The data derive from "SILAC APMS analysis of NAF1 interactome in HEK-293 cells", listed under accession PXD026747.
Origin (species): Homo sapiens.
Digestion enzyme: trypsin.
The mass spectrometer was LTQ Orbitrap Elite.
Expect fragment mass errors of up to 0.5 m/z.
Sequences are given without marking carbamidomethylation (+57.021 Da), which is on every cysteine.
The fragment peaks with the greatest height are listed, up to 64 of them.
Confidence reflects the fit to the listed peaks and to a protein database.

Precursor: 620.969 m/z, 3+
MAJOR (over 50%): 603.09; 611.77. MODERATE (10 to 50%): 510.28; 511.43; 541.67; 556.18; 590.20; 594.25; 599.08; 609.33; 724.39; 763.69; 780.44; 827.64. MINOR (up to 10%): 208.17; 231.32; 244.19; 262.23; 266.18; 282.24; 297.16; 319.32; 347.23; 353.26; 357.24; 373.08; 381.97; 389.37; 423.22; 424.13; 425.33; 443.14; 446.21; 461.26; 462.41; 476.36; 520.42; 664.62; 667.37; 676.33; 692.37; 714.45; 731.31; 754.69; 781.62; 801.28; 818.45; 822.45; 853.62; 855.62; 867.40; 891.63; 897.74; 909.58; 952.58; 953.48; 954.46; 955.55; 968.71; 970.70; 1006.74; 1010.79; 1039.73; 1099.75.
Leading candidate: K(+4)ETVETAQDDETSSQGK(+4) (very strong, 99%)
Chemical formula: C73H113[2H]8N21O35
Explained intensity: 24%
Cleavages seen: 5 of 16
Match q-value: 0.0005
From protein: Dedicator of cytokinesis protein 11 (DOCK11, Q5JSL3)
Organism: Homo sapiens
Precursor neutral mass: 1859.885 Da
Order taken from the database: K1-Q8, D10-E11, S13-Q15, G16-K17
Explained peaks: 510.28 (y(5)), 611.77 (y(6)), 763.69 (b(7) or b(14)++), 827.64 (b(15)++), 855.62 (y(8)), 891.63 (b(8)), 970.70 (y(9)), 1006.74 (b(9))